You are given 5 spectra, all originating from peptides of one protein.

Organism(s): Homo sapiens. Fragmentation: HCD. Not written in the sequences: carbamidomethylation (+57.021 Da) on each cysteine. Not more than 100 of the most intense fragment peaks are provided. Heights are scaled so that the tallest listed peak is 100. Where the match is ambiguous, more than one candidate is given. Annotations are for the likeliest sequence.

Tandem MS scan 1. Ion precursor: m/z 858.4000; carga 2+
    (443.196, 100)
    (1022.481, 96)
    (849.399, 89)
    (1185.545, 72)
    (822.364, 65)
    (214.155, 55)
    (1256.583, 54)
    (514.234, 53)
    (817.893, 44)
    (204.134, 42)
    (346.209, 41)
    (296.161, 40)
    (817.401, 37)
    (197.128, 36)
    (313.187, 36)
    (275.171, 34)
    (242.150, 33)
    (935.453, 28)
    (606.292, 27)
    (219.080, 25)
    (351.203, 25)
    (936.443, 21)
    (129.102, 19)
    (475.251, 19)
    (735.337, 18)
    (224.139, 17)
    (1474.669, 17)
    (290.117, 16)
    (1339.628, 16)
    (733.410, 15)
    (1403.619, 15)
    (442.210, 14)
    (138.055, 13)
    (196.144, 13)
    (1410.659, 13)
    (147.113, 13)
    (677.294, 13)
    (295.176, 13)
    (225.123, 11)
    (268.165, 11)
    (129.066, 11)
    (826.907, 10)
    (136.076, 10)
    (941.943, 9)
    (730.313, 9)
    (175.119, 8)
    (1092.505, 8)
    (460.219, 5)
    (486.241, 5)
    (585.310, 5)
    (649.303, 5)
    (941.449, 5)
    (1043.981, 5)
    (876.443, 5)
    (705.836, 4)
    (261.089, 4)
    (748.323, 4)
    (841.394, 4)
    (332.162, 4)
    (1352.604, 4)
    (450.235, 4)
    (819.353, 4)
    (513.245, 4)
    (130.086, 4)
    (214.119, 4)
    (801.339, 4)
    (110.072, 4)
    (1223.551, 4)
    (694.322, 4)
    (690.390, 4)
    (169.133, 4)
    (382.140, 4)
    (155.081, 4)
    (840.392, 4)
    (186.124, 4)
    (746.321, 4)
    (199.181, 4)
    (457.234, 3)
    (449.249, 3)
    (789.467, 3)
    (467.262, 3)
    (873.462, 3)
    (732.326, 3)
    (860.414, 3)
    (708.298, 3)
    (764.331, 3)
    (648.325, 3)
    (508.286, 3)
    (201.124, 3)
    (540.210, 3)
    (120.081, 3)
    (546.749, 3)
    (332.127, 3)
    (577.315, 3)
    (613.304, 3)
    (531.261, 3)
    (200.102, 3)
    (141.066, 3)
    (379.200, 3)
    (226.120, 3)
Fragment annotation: 147.113 (y(1) +K) | 204.134 (y(2) +G) | 275.171 (y(3) +A) | 346.209 (y(4) +A) | 475.251 (y(5) +E) | 606.292 (y(6) +M) | 735.337 (y(7) +E) | 822.364 (y(8) +S) | 935.453 (y(9) +L) | 1022.481 (y(10) +S) | 1185.545 (y(11) +Y) | 1256.583 (y(12) +A) | 1403.619 (y(13) +M[Oxidation]) | 242.150 (b(2) +QL) | 313.187 (b(3) +A) | 460.219 (b(4) +M[Oxidation]) | 531.261 (b(5) +A) | 694.322 (b(6) +Y) | 129.102 (y(1)-H2O) | 130.086 (y(1)-NH3) | 186.124 (y(2)-H2O) | 1339.628 (y(13)-CH4SO) | 1410.659 (y(14)-CH4SO) | 224.139 (b(2)-H2O) | 225.123 (b(2)-NH3) | 295.176 (b(3)-H2O) | 296.161 (b(3)-NH3) | 442.210 (b(4)-H2O) | 443.196 (b(4)-NH3) | 467.262 (b(5)-CH4SO) | 513.245 (b(5)-H2O) | 514.234 (b(5)-NH3) | 677.294 (b(6)-NH3) | 764.331 (b(7)-NH3) | 1092.505 (b(10)-H2O) | 1223.551 (b(11)-H2O) | 214.155 (a(2)) | 849.399 (prec-H2O++) | 129.066 (internal AG) | 200.102 (internal AAG) | 201.124 (internal SL) | 219.080 (internal AM[Oxidation]) | 261.089 (internal EM) | 290.117 (internal AM[Oxidation]A) | 332.127 (internal MEA) | 332.162 (internal LAM[Oxidation]) | 382.140 (internal M[Oxidation]AY) | 136.076 (immonium Y)
Interpretation: QLAM[Oxidation]AYSLSEMEAAGK
Certainty: secure

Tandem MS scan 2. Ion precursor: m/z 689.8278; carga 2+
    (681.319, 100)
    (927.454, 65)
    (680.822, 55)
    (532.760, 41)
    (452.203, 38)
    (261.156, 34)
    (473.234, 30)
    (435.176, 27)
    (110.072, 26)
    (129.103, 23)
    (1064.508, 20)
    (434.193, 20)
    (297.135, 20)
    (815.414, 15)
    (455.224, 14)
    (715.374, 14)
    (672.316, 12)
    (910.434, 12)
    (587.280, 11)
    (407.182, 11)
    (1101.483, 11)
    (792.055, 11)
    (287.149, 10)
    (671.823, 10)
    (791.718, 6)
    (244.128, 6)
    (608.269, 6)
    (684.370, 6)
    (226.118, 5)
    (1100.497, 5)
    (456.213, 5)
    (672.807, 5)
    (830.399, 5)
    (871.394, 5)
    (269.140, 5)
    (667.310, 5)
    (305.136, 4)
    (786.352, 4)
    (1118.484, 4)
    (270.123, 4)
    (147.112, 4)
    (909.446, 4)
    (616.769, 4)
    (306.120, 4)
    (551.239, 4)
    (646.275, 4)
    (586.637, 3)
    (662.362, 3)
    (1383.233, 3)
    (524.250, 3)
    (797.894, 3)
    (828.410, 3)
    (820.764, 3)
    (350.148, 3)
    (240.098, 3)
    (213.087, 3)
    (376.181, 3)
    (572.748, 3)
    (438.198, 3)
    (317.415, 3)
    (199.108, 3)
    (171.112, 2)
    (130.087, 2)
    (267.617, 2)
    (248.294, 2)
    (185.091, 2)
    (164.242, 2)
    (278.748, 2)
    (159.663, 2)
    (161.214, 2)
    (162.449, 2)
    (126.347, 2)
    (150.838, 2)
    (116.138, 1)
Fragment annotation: 147.112 (y(1) +K) | 261.156 (y(2) +N) | 376.181 (y(3) +D) | 473.234 (y(4) +P) | 587.280 (y(5) +N) | 715.374 (y(6) +K) | 830.399 (y(7) +D) | 927.454 (y(8) +P) | 1064.508 (y(9) +H) | 532.760 (y(9)++) | 452.203 (b(3) +QWH) | 1118.484 (b(9)) | 616.769 (b(10)++ +N) | 129.103 (y(1)-H2O) | 130.087 (y(1)-NH3) | 244.128 (y(2)-NH3) | 455.224 (y(4)-H2O) | 456.213 (y(4)-NH3) | 909.446 (y(8)-H2O) | 910.434 (y(8)-NH3) | 524.250 (y(9)-NH3++) | 297.135 (b(2)-H2O) | 434.193 (b(3)-H2O) | 435.176 (b(3)-NH3) | 646.275 (b(5)-H2O) | 1100.497 (b(9)-H2O) | 1101.483 (b(9)-NH3) | 551.239 (b(9)-NH3++) | 608.269 (b(10)-NH3++) | 287.149 (a(2)) | 680.822 (prec-H2O++) | 681.319 (prec-NH3++) | 185.091 (internal PD-CO) | 213.087 (internal PD) | 350.148 (internal HPD) | 110.072 (immonium H)
Interpretation: QWHPDKNPDNK
Certainty: secure

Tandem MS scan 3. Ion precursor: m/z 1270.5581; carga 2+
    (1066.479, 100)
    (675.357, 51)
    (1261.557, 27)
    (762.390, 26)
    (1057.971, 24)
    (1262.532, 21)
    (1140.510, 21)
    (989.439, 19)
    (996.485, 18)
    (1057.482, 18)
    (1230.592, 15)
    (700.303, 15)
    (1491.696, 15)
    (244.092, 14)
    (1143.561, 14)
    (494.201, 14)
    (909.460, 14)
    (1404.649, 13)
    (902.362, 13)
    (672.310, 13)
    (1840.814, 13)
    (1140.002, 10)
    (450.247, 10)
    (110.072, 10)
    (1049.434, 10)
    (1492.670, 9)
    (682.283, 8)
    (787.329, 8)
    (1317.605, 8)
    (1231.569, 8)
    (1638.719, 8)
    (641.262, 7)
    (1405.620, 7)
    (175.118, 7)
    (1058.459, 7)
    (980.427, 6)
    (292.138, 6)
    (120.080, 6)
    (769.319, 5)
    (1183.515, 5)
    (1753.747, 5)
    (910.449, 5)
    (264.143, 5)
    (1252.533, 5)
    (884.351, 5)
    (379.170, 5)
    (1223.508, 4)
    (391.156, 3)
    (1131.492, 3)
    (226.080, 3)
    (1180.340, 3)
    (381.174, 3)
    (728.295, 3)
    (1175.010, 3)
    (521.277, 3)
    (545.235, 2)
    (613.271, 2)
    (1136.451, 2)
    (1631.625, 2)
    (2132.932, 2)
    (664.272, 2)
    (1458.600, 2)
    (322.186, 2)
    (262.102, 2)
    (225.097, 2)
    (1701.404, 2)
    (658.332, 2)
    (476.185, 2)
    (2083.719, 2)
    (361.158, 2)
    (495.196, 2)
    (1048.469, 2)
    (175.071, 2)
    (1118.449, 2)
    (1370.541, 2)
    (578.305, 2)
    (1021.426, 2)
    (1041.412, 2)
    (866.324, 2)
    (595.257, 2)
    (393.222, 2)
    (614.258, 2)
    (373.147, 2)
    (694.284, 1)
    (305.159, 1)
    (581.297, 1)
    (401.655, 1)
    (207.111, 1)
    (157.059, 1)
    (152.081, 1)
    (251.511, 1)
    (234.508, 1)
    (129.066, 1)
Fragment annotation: 175.118 (y(1) +R) | 322.186 (y(2) +F) | 393.222 (y(3) +A) | 450.247 (y(4) +G) | 521.277 (y(5) +A) | 578.305 (y(6) +G) | 675.357 (y(7) +P) | 762.390 (y(8) +S) | 909.460 (y(9) +F) | 996.485 (y(10) +S) | 1143.561 (y(11) +F) | 1230.592 (y(12) +S) | 1317.605 (y(13) +S) | 1404.649 (y(14) +S) | 1491.696 (y(15) +S) | 1753.747 (y(17) +DF) | 1840.814 (y(18) +S) | 989.439 (y(19)++ +H) | 1066.479 (y(21)++ +PG) | 1140.002 (y(22)++ +F) | 175.071 (b(2) +SS) | 262.102 (b(3) +S) | 700.303 (b(7)) | 787.329 (b(8) +S) | 902.362 (b(9) +D) | 1049.434 (b(10) +F) | 1136.451 (b(11) +S) | 1223.508 (b(12) +S) | 1183.515 (b(24)++) | 305.159 (y(2)-NH3) | 658.332 (y(7)-NH3) | 980.427 (y(19)-H2O++) | 1057.482 (y(21)-H2O++) | 1057.971 (y(21)-NH3++) | 1131.492 (y(22)-NH3++) | 1175.010 (y(23)-NH3++) | 157.059 (b(2)-H2O) | 244.092 (b(3)-H2O) | 391.156 (b(4)-H2O) | 545.235 (b(6)-H2O) | 682.283 (b(7)-H2O) | 769.319 (b(8)-H2O) | 884.351 (b(9)-H2O) | 1118.449 (b(11)-H2O) | 672.310 (a(7)) | 1261.557 (prec-H2O++) | 129.066 (internal GA) | 225.097 (internal HS) | 292.138 (internal PGH) | 379.170 (internal PGHS) | 494.201 (internal PGHSD) | 110.072 (immonium H) | 120.080 (immonium F) | 1140.510 (y(22)++ isotope)
Interpretation: SSSFPGHSDFSSSSFSFSPGAGAFR
Certainty: secure

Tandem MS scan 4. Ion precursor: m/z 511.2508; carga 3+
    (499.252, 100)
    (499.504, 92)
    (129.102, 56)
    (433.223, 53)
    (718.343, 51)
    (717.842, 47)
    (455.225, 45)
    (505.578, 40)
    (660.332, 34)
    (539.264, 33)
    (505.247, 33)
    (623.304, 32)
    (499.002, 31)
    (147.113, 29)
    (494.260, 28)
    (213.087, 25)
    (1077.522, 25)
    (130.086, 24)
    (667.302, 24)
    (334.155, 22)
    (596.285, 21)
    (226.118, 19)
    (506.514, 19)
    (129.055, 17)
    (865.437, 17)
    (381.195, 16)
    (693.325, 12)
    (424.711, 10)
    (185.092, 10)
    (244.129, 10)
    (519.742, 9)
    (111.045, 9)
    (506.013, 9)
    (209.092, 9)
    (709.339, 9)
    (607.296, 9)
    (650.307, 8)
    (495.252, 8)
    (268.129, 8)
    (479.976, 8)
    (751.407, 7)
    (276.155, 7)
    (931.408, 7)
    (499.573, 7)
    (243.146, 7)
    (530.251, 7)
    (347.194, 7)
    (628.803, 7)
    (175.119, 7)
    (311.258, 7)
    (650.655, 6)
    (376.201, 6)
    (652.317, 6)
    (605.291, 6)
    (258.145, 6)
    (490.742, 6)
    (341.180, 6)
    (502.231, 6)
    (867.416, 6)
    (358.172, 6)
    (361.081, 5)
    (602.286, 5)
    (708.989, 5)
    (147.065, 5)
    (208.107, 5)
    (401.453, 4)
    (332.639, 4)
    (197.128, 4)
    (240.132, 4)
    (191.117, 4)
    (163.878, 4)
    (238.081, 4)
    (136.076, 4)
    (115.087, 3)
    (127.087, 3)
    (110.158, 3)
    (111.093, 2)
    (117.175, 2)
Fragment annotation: 147.113 (y(1) +K) | 276.155 (y(2) +E) | 347.194 (y(3) +A) | 494.260 (y(4) +F) | 623.304 (y(5) +E) | 751.407 (y(6) +K) | 376.201 (y(6)++) | 865.437 (y(7) +N) | 433.223 (y(7)++) | 490.742 (y(8)++ +D) | 1077.522 (y(9) +P) | 539.264 (y(9)++) | 596.285 (y(10)++ +N) | 660.332 (y(11)++ +K) | 717.842 (y(12)++ +D) | 213.087 (b(2) +PD) | 341.180 (b(3) +K) | 455.225 (b(4) +N) | 667.302 (b(6) +PD) | 334.155 (b(6)++) | 519.742 (b(9)++ +NKE) | 628.803 (b(11)++ +FA) | 693.325 (b(12)++ +E) | 129.102 (y(1)-H2O) | 130.086 (y(1)-NH3) | 258.145 (y(2)-H2O) | 605.291 (y(5)-H2O) | 424.711 (y(7)-NH3++) | 530.251 (y(9)-H2O++) | 709.339 (y(12)-NH3++) | 268.129 (b(5)-NH3++) | 185.092 (a(2)) | 505.247 (prec-H2O+++) | 505.578 (prec-NH3+++) | 243.146 (internal KN) | 244.129 (internal DK) | 358.172 (internal DKN) | 718.343 (y(12)++ isotope)
Interpretation: PDKNPDNKEFAEK
Certainty: secure

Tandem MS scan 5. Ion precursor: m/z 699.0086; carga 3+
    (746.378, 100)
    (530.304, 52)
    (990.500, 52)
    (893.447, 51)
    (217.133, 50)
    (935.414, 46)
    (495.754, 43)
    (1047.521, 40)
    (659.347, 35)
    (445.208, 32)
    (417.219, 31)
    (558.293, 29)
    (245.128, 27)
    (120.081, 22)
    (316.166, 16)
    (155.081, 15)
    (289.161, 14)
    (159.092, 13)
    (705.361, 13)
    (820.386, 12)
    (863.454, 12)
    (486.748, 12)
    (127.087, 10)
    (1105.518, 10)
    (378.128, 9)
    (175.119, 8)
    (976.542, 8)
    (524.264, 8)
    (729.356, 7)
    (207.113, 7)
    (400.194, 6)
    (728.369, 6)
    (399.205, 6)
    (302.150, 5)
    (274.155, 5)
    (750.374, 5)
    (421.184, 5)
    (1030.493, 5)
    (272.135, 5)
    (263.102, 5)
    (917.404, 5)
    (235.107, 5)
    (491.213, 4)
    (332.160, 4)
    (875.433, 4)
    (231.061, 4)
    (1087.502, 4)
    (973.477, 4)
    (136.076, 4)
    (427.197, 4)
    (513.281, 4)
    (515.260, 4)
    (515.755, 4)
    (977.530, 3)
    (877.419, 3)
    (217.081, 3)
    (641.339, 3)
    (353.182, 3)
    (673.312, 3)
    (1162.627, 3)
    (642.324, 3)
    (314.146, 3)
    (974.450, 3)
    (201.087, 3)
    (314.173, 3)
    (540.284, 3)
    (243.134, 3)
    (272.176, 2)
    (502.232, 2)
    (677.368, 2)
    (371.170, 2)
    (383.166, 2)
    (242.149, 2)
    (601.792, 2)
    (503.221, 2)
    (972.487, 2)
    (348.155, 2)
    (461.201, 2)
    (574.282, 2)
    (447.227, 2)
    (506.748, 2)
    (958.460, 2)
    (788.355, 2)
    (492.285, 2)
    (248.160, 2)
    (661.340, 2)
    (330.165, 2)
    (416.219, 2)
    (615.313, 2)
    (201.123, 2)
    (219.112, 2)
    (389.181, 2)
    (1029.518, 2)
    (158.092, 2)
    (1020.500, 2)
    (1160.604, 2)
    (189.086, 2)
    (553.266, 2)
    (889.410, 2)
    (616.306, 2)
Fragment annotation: 175.119 (y(1) +R) | 289.161 (y(2) +N) | 417.219 (y(3) +Q) | 530.304 (y(4) +L) | 659.347 (y(5) +E) | 746.378 (y(6) +S) | 893.447 (y(7) +F) | 447.227 (y(7)++) | 990.500 (y(8) +P) | 495.754 (y(8)++) | 1047.521 (y(9) +G) | 524.264 (y(9)++) | 1160.604 (y(10) +L) | 245.128 (b(2) +PF) | 316.166 (b(3) +A) | 445.208 (b(4) +E) | 558.293 (b(5) +L) | 705.361 (b(6) +F) | 820.386 (b(7) +D) | 935.414 (b(8) +D) | 1105.518 (b(10) +LG) | 158.092 (y(1)-NH3) | 272.135 (y(2)-NH3) | 400.194 (y(3)-NH3) | 513.281 (y(4)-NH3) | 641.339 (y(5)-H2O) | 642.324 (y(5)-NH3) | 728.369 (y(6)-H2O) | 729.356 (y(6)-NH3) | 875.433 (y(7)-H2O) | 972.487 (y(8)-H2O) | 973.477 (y(8)-NH3) | 486.748 (y(8)-H2O++) | 1029.518 (y(9)-H2O) | 515.260 (y(9)-H2O++) | 515.755 (y(9)-NH3++) | 427.197 (b(4)-H2O) | 540.284 (b(5)-H2O) | 917.404 (b(8)-H2O) | 1030.493 (b(9)-H2O) | 1087.502 (b(10)-H2O) | 217.133 (a(2)) | 677.368 (a(6)) | 127.087 (internal GP-CO) | 155.081 (internal GP) | 189.086 (internal SE-CO) | 201.087 (internal AE) | 207.113 (internal FS-CO) | 217.081 (internal SE) | 219.112 (internal FA) | 231.061 (internal DD) | 235.107 (internal FS) | 242.149 (internal LQ) | 243.134 (internal EL) | 263.102 (internal FD) | 302.150 (internal GPF) | 314.173 (internal AEL) | 330.165 (internal SEL) | 332.160 (internal PFS) | 348.155 (internal FAE) | 378.128 (internal FDD) | 389.181 (internal GPFS) | 461.201 (internal PFSE) | 491.213 (internal LFDD) | 574.282 (internal PFSEL) | 120.081 (immonium F)
Interpretation: PFAELFDDLGPFSELQNR
Certainty: secure

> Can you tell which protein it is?
DnaJ homolog subfamily B member 2 (DNAJB2, P25686).

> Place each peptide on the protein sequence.
QWHPDKNPDNK (29-39), PDKNPDNKEFAEK (32-44), PFAELFDDLGPFSELQNR (112-129), SSSFPGHSDFSSSSFSFSPGAGAFR (141-165), QLAMAYSLSEMEAAGK (256-271).

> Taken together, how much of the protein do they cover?
Coverage = 75/324 residues = 23%.